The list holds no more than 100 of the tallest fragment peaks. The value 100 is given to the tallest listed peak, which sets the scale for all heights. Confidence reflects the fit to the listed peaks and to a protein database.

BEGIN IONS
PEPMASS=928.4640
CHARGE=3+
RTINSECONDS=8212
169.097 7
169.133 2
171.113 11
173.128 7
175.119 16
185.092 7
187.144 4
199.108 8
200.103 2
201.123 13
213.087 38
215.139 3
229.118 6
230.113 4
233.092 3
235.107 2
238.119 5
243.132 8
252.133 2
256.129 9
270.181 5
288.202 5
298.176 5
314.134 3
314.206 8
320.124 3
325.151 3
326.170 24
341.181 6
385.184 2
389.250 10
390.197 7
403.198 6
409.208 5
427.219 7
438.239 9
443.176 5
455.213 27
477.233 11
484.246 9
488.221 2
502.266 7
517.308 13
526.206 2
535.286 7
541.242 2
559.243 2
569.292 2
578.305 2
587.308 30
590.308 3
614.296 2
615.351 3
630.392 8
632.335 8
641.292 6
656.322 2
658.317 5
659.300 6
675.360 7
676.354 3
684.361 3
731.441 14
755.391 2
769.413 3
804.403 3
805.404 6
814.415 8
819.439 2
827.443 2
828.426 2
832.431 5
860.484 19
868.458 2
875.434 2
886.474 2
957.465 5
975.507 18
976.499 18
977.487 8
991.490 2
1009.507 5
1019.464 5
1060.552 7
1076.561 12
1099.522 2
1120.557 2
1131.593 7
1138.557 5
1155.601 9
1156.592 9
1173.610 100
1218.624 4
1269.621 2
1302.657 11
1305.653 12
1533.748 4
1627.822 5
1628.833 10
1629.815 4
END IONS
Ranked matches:
* YSSPASFVLGFPDLEPTDETIQTLR: secure
Elemental formula: C126H191N29O42
Calculated monoisotopic mass: 2782.3701 Da
Protein: Phosphonate monoester hydrolase, putative (SPOA0390, Q5LKJ1)
Residues: 257-281
Species: Ruegeria pomeroyi
Stretches of unproven order: Y1-G10, P12-L14
Labelled peaks:
internal PA	169.097
internal LG	171.113
y1	175.119
internal SP	185.092
internal TI-CO	187.144
internal PT	199.108
internal DL-CO	201.123
internal PD	213.087
internal TI	215.139
internal DL	229.118
internal QT	230.113
b2-H2O	233.092
internal SF	235.107
internal SPA-H2O	238.119
internal LE	243.132
internal SPA	256.129
internal VLG	270.181
y2	288.202
internal PTD	314.134
b3-H2O	320.124
internal PDL	326.170
y3	389.250
internal PASF	403.198
internal EPTD	443.176
internal PDLE	455.213
internal PASFV	502.266
y4	517.308
y10-H2O++	578.305
y10++	587.308
internal PASFVL	615.351
y5	630.392
y6	731.441
y14-H2O++	805.404
y14++	814.415
y7	860.484
y8	975.507
b10-H2O	991.490
b10	1009.507
y9	1076.561
b11-H2O	1138.557
y10-H2O	1155.601
y10-NH3	1156.592
y10	1173.610
y11	1302.657
y14	1627.822
y14 iso1	1628.833

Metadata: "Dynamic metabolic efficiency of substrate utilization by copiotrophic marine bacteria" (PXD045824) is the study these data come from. The study covers Alteromonas macleodii and Ruegeria pomeroyi DSS-3. The sample: strain: DSS-3; material: cells; medium: acetate. Protease: trypsin. Measured on Orbitrap Fusion.